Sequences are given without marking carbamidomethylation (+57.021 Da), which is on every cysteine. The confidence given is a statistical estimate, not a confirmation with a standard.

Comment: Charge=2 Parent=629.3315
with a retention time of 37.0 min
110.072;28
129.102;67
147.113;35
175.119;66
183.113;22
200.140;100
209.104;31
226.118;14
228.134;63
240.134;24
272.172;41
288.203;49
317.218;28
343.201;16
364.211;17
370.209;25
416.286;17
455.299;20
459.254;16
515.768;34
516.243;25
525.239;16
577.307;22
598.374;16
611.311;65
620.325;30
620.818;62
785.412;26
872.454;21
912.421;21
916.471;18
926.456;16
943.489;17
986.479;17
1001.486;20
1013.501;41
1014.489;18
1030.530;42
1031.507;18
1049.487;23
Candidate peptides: {"NLSSEEVARPR": 0.99}
PTMs: none
Molecular formula: C51H88N18O19
Precursor mass error: +0.9 ppm
Explained intensity: 45%
Cleavages seen: 6 of 10
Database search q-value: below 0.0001
Protein's organism: Homo sapiens
Residues whose order the peaks leave open: N1-L2, S4-E5, V7-R9
Interpreted peaks: 200.140 -> a2; 175.119 -> y1; 228.134 -> b2; 620.818 -> precursor-NH3^2; 1030.530 -> y9; 272.172 -> y2; 1013.501 -> y9-NH3; 515.768 -> y9^2; 620.325 -> precursor-H2O^2; 364.211 -> y6^2; 986.479 -> b9; 943.489 -> y8; 926.456 -> y8-NH3; 598.374 -> y5

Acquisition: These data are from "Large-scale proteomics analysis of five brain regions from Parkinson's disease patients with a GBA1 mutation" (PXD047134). The sample was prepared from Homo sapiens. Cleaved with trypsin. Which instrument and fragmentation? Q Exactive HF and HCD.